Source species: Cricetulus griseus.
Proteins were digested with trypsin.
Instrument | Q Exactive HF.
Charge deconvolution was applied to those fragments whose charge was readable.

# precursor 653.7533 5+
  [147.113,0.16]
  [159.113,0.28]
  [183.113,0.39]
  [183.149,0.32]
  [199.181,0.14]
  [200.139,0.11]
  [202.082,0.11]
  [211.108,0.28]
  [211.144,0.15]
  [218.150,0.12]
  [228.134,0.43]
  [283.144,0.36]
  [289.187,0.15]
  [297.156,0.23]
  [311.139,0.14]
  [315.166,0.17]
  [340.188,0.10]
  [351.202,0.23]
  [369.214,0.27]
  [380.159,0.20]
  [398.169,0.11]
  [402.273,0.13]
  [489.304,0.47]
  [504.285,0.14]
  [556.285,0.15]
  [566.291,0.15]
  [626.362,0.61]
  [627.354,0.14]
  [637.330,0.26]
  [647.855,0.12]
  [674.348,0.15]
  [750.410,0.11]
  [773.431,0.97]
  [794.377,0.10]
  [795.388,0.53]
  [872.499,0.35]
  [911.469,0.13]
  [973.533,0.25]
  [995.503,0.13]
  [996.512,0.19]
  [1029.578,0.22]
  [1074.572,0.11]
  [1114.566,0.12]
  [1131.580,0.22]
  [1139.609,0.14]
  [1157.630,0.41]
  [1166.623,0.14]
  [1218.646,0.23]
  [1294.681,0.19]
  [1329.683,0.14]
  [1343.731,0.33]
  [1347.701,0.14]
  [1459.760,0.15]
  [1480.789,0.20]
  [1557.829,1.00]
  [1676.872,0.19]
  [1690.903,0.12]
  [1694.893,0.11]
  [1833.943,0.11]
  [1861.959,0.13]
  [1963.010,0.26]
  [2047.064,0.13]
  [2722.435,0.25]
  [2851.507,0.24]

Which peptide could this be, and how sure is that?
LNSVQSSERPLFLVHPIEGSTTVFHSLAAK
Confidence: 0.99
Also possible: none

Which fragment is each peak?
147.113: y1 | 183.149: int. PL-CO | 200.139: a2 | 202.082: int. NS | 211.108: b2-NH3 | 211.144: int. PL | 218.150: y2 | 228.134: b2 | 289.187: y3 | 297.156: b3-H2O | 315.166: b3 | 340.188: int. PIE | 402.273: y4 | 489.304: y5 | 626.362: y6 | 674.348: y13++ | 773.431: y7 | 872.499: y8 | 1218.646: y12 | 1329.683: y13-H2O | 1347.701: y13 | 1557.829: y15 | 1676.872: y16-H2O | 1690.903: b15-NH3 | 1694.893: y16 | 2851.507: y26

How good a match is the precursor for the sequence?
The m/z should be 653.7533 in theory, so the error is 0.0 ppm.

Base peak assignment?
Assignment for m/z 1557.829: y15, i.e. the last 15 residues (PIEGSTTVFHSLAAK), charge 1+.

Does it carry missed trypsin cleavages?
There are none.